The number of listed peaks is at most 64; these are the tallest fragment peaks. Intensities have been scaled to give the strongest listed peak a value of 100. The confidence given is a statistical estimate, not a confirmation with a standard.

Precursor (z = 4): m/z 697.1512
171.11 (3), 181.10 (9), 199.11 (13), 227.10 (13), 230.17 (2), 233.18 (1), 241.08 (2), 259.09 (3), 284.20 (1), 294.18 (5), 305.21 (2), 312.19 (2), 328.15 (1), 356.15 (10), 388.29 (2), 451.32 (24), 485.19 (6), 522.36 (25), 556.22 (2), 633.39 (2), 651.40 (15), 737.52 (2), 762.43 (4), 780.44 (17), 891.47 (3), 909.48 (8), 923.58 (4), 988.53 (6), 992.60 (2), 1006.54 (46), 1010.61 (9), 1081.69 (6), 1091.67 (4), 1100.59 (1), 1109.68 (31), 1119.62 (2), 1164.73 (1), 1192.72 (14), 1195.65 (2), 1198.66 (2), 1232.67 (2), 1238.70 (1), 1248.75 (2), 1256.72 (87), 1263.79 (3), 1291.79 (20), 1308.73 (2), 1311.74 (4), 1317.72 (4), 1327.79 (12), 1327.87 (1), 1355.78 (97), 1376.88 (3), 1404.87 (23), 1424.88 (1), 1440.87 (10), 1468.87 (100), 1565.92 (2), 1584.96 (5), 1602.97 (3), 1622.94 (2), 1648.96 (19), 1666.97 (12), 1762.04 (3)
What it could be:
1) [TMTpro]-K[TMTpro]GESVM[Oxidation]VLPTLPEEEAK[TMTpro] | 99%
Molecular formula: C105[13C]21H212N22[15N]6O38S
Mass error: -0.3 ppm
Matched intensity: 94%
Bonds covered: 15 of 16
Observed mass: 2784.576 Da
Identified fragments:
171.11 3 internal-PT-CO
181.10 9 internal-PT-H2O
199.11 13 internal-PT
227.10 13 internal-PE
230.17 2 n/a
233.18 1 n/a
241.08 2 internal-EE-H2O
259.09 3 internal-EE
284.20 1 n/a
294.18 5 internal-LPT-H2O
305.21 2 tag ion
312.19 2 internal-LPT
328.15 1 n/a
356.15 10 internal-PEE
388.29 2 n/a
451.32 24 y_1
485.19 6 internal-PEEE
522.36 25 y_2
556.22 2 internal-PEEEA
633.39 2 y_3-H2O
651.40 15 y_3
737.52 2 b_1
762.43 4 y_4-H2O
780.44 17 y_4
891.47 3 y_5-H2O
909.48 8 y_5
923.58 4 b_3
988.53 6 y_6-H2O
992.60 2 b_4-H2O
1006.54 46 y_6
1010.61 9 b_4
1081.69 6 a_5
1091.67 4 b_5-H2O
1100.59 1 n/a
1109.68 31 b_5
1119.62 2 y_7
1164.73 1 n/a
1192.72 14 b_6-CH4SO
1195.65 2 n/a
1198.66 2 n/a
1232.67 2 n/a
1238.70 1 b_6-H2O
1248.75 2 n/a
1256.72 87 b_6
1263.79 3 n/a
1291.79 20 b_7-CH4SO
1308.73 2 n/a
1311.74 4 n/a
1317.72 4 y_9
1327.79 12 a_7
1327.87 1 n/a
1355.78 97 b_7
1376.88 3 n/a
1404.87 23 b_8-CH4SO
1424.88 1 n/a
1440.87 10 a_8
1468.87 100 b_8
1565.92 2 b_9
1584.96 5 n/a
1602.97 3 b_10-CH4SO
1622.94 2 n/a
1648.96 19 b_10-H2O
1666.97 12 b_10
1762.04 3 b_11-H2O

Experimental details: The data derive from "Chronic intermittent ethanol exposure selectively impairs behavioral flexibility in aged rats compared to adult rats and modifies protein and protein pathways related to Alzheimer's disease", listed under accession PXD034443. Source species: Rattus norvegicus. The sample: material: hippocampus; time: aged (70 weeks old at start); tmt mix: ethanol gavage and water gavage rats; fraction: 2. Enzyme: trypsin. Acquisition was done on Q Exactive HF.